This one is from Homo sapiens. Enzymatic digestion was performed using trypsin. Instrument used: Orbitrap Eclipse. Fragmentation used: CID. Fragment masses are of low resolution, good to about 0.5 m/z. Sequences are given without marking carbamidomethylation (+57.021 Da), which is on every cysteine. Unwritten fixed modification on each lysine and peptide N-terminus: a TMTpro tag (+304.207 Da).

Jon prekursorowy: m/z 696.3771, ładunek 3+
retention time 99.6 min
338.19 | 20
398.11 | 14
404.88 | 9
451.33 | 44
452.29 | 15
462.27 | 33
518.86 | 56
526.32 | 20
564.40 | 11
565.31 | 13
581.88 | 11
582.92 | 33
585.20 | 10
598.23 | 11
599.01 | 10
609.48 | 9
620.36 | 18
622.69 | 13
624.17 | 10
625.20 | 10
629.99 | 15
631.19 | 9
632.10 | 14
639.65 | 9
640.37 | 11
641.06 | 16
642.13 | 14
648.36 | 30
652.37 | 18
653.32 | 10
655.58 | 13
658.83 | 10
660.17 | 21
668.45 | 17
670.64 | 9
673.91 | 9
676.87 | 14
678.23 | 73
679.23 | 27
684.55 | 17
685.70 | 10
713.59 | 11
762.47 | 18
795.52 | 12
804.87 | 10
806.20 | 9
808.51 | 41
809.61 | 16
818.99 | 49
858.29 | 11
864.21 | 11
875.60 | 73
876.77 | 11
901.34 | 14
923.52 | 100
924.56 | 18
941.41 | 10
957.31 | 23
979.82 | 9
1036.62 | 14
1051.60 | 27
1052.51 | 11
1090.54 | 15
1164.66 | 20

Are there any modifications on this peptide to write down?
No modifications to list.

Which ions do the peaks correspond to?
338.19: y2 +YR | 451.33: y3 +L | 564.40: y4 +L | 808.51: y6 +PF | 404.88: y6++ | 462.27: y7++ +D | 1051.60: y8 +Q | 526.32: y8++ | 648.36: b3 +DLD | 795.52: b4 +F | 1036.62: b6 +QL | 518.86: b6++ | 640.37: b8++ +QD | 762.47: b10++ +PF | 818.99: b11++ +L | 875.60: b12++ +L | 957.31: b13++ +Y | 620.36: a3 | 582.92: y9++ or b7++ | 923.52: y7 or b5 | 1164.66: y9 or b7 | 452.29: y3 isotope | 809.61: y6 isotope | 1052.51: y8 isotope

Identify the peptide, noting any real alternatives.
DLDFQLQDPFLLYR (0.99)

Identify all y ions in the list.
y2, y3, y4, y6, y7 and y8.

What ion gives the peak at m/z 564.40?
The m/z 564.40 peak is y4, meaning the last 4 residues (LLYR), charge 1+.